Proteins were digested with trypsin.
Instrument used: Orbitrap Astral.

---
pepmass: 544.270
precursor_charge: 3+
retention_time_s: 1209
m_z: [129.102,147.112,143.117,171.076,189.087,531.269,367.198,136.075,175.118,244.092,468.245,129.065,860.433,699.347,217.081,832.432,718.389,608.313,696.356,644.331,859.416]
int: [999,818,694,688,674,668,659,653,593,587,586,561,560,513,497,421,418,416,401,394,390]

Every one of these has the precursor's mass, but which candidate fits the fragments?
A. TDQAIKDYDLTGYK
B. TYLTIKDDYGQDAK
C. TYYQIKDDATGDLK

Choice A (TDQAIKDYDLTGYK).

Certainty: high
Fragment matches:
- y1, 147.112
- y3, 367.198
- y4, 468.245
- y6, 696.356
- y7, 859.416
- y10(2+), 608.313
- b2, 217.081
- y1-H2O, 129.102
- y12-NH3(2+), 699.347
- a2, 189.087
- internal DQ, 244.092
- imm Y, 136.075